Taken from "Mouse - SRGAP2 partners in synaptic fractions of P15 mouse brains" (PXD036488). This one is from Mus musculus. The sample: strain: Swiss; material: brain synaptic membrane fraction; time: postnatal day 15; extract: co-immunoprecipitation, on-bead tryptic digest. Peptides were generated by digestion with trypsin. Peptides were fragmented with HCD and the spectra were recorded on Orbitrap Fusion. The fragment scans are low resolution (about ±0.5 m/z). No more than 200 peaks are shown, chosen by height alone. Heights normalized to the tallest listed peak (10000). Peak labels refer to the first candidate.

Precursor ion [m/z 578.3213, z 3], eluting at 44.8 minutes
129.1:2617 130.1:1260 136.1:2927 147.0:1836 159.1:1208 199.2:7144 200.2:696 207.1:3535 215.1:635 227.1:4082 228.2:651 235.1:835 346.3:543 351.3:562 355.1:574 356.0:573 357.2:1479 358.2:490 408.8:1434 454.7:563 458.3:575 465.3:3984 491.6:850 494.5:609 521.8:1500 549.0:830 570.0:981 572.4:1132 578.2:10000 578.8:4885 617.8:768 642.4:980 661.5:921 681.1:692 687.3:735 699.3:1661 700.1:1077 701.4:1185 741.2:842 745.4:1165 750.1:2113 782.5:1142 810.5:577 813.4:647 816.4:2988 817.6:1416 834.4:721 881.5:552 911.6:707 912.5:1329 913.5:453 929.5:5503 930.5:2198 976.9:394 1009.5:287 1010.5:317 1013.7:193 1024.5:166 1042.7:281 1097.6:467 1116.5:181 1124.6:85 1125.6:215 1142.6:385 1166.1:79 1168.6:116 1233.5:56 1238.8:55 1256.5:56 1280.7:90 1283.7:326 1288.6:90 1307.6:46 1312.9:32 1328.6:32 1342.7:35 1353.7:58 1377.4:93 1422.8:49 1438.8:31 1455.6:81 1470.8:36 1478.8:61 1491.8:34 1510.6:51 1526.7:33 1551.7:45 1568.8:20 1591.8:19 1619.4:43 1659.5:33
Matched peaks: y1-H2O = 129.1, imm Y = 136.1, y1 = 147.0, a2 = 207.1, b2 = 235.1, y3 = 357.2, y3 M+1 = 358.2, prec-H2O(3+) = 572.4, y12(2+) = 642.4, y13(2+) = 699.3, y14-H2O(2+) or y14-NH3(2+) = 741.2, y14(2+) = 750.1, y7 = 782.5, b8-H2O = 834.4, y8 = 881.5, y9 = 1010.5, y10 = 1097.6, y12 = 1283.7
First choice: AYTNGESEVAIKIPIK
Confidence: 99%
Calculated mass: 1731.9407 Da | Mass error: +0.8 ppm | Explained intensity: 25% | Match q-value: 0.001 | Protein match: Sodium/potassium/calcium exchanger 3 (Slc24a3, Q99PD7) | Position in protein: 362-377 | Order not shown by the fragments: A1-Y2, G5-E6, A10-I13, P14-I15